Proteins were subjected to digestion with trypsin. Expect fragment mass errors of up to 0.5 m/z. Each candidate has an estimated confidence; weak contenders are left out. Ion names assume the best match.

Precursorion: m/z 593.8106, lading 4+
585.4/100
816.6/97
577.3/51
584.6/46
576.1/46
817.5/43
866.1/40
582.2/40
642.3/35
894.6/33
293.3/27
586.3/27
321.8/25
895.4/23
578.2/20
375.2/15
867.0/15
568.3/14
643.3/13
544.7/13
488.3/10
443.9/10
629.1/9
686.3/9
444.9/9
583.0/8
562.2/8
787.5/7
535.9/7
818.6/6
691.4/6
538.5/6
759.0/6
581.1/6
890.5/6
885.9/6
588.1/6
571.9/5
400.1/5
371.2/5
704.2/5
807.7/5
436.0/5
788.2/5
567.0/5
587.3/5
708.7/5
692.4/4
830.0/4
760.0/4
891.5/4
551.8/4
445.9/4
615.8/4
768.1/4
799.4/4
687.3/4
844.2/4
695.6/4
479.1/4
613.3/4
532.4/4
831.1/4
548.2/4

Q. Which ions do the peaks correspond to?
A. y5 585.4, b15^2+ 816.6, b16^2+ 866.1, y6 642.3, b17^2+ 894.6, y5^2+ 293.3, y5 isotope 586.3, y6^2+ 321.8, y3 375.2, y5-NH3 568.3, y6 isotope 643.3, b15^3+ 544.7, y4 488.3, b8^2+ 443.9, b18^3+ 629.1, b6 686.3, y15^2+ 787.5, b3 371.2, b7 799.4, b6 isotope 687.3

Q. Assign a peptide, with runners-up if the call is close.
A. RVDDEALSPHPPTTDVGPLTVR, firm, 99%

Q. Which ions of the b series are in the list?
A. b3, b6, b7, b8, b15, b16, b17 and b18.

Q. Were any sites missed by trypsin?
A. 1, on the C-terminal side of R1.